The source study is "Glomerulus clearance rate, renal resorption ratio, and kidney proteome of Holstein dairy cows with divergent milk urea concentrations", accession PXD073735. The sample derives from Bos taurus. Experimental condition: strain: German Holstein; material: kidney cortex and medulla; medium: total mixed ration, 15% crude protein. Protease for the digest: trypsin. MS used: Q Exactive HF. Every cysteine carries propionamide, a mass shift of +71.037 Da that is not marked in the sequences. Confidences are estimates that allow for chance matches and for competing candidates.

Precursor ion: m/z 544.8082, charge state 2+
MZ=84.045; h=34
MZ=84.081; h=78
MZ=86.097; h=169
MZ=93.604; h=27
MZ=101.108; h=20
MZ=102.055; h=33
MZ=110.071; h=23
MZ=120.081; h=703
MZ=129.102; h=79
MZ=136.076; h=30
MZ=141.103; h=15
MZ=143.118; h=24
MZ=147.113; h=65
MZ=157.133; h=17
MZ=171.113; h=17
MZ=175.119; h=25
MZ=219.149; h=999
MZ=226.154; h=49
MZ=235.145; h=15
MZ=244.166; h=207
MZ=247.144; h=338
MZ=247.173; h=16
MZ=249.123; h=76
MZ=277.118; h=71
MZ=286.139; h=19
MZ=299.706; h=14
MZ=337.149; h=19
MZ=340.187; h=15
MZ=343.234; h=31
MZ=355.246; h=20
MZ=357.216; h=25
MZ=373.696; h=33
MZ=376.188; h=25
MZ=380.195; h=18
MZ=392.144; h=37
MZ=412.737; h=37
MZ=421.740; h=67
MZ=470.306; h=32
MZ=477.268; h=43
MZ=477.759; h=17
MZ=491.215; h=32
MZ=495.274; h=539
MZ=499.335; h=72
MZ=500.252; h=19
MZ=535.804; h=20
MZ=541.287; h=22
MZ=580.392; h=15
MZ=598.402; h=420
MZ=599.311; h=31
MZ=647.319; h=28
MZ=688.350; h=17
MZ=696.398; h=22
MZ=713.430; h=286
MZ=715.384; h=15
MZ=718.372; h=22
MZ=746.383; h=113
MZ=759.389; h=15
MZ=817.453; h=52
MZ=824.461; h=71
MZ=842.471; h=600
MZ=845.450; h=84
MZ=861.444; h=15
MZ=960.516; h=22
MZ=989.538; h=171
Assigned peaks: 84.045 imm. E-H2O, 84.081 imm. K-NH3, 101.108 imm. K, 102.055 imm. E, 120.081 imm. F, 129.102 y1-H2O, 147.113 y1, 219.149 a2, 226.154 y2-H2O, 244.166 y2, 247.144 b2, 249.123 internal-FE-CO, 277.118 internal-FE, 299.706 y5++, 343.234 y3, 355.246 internal-VRV, 357.216 y6++, 373.696 b6++, 376.188 b3, 392.144 internal-FED, 412.737 y7-H2O++, 421.740 y7++, 491.215 b4, 495.274 y8++, 499.335 y4, 535.804 parent-H2O++, 598.402 y5, 696.398 y6-NH3, 713.430 y6, 746.383 b6, 817.453 a7, 824.461 y7-H2O, 842.471 y7, 845.450 b7, 989.538 y8
Top candidate: VFEDVRVPK - 99%
Modifications: none | Chemical formula: C50H81N13O14 | Precursor mass error: -0.7 ppm | Share of listed intensity explained: 88% | Bond coverage: 8 of 8 | Protein: Medium-chain specific acyl-CoA dehydrogenase, mitochondrial (ACADM, Q3SZB4) | Protein positions: 251-259 | Species: Bos taurus | Termini: one end was not made by the enzyme